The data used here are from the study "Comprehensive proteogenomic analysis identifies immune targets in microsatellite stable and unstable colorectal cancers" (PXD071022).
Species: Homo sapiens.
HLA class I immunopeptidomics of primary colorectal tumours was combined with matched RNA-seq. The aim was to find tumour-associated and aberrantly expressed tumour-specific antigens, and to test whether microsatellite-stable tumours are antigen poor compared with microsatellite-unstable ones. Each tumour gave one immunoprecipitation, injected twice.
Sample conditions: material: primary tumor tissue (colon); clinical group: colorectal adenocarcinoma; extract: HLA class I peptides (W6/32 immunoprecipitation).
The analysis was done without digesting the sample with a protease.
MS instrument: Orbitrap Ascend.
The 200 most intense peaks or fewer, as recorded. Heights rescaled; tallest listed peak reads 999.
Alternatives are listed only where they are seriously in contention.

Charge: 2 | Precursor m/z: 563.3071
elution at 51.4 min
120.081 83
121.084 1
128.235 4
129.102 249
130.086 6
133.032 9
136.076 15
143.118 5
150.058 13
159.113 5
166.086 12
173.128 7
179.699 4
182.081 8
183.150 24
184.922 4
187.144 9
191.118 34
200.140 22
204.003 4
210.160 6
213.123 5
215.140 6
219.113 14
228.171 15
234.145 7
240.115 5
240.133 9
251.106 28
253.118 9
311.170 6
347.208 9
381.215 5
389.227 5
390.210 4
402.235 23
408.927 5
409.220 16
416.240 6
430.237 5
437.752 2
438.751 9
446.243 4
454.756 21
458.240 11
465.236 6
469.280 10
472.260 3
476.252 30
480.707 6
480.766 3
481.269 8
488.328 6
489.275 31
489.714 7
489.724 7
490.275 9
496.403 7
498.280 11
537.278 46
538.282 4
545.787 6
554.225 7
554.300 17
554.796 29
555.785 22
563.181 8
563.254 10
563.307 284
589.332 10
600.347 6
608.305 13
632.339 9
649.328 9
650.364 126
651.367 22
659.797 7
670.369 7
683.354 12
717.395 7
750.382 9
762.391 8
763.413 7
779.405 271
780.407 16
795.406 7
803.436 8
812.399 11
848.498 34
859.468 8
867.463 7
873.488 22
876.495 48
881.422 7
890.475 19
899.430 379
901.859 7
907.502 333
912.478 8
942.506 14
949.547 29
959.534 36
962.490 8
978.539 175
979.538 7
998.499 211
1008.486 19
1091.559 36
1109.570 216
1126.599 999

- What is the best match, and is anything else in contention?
  - FAKELQRSF [99%]

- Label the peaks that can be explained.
  Imm-F = 120.081, Imm-F+i = 121.084, y1 = 166.086, a2 = 191.118, b2 = 219.113, y2 = 253.118, b3 = 347.208, y6²⁺ = 390.210, y3 = 409.220, b4-H2O = 458.240, b4 = 476.252, b8²⁺ = 480.766, y4 = 537.278, y4+i = 538.282, p-H2O²⁺ = 554.300, p-NH3²⁺ = 554.796, p²⁺ = 563.307, b5 = 589.332, y5 = 650.364, y5+i = 651.367, b6 = 717.395, y6 = 779.405, y6+i = 780.407, b7 = 873.488, y7-NH3 = 890.475, y7 = 907.502, b8-H2O = 942.506, y8 = 978.539, y8+i = 979.538

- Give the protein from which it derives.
  Caprin-1 (CAPRIN1, Q14444), residues 108 to 116.